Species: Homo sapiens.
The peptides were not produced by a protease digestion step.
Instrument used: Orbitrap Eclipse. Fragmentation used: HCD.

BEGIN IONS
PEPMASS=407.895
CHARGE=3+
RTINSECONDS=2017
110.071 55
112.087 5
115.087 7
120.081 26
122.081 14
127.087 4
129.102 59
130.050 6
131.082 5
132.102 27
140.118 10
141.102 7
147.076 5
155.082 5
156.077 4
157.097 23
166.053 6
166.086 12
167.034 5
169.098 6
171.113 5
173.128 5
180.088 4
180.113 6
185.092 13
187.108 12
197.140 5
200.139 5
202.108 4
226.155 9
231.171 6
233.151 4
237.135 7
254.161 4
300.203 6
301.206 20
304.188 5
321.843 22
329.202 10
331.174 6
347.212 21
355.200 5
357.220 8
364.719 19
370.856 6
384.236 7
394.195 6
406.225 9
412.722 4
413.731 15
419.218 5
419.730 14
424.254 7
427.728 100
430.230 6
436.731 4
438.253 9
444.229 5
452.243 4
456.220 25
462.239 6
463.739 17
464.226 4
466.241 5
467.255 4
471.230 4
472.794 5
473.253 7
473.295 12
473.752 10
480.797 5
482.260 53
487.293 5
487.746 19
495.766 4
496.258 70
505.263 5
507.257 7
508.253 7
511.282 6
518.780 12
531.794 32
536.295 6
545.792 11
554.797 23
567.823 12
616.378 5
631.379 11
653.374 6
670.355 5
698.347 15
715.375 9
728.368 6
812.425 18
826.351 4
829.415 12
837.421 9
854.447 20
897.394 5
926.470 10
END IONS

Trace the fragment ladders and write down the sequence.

Neutral mass 1220.663 Da (precursor m/z 407.895, 3+).

y-ion ladder, read starting at the C-terminus, from H2O plus a proton (19.018):
y1 132.102: +113.084 = L/I
y2 231.171: +99.069 = V
y? 653.374: +422.203 = a gap, left open
End of the y ladder to MH+: 568.30 = a gap, left open

b ladder, starting at 1.007 for a proton, read from the N-terminus:
b2 185.092: +184.085 = a gap that fits P + S (order open)
b4 456.220: +271.128 = a gap that fits D + R (order open)
b6 698.347: +242.127 = a gap that fits E + L/I, or K + N (order open)
b7 854.447: +156.100 = R
From the last b ion to the whole peptide (MH+, less water): 349.21 = a gap, left open

b 456.220 plus y 653.374 differs from the neutral mass plus two protons by 113.08 = L/I
b 698.347 plus y 653.374 differs from the neutral mass plus two protons by 129.04 = E
b 854.447 plus y 231.171 differs from the neutral mass plus two protons by 137.06 = H

Together the steps give (184.085 Da)(271.128 Da)LERHVL, with each open stretch written as its mass. Read L as L or I.

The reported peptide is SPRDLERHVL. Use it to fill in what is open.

184.085 = SP (calculated 184.085)
271.128 = RD (calculated 271.128)
The whole peptide comes to 1220.663 Da, against 1220.663 measured.

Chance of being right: 0.99
Ion assignments: 110.071 immonium H; 112.087 immonium R-NH3; 132.102 y1+; 157.097 a2+; 185.092 b2+; 231.171 y2+; 419.218 b7-NH3++; 427.728 b7++; 456.220 b4+; 487.746 b8-NH3++; 496.258 b8++; 536.295 int(LERH); 545.792 b9++; 567.823 y9++; 653.374 y5+; 670.355 a6+; 698.347 b6+; 837.421 b7-NH3+; 854.447 b7+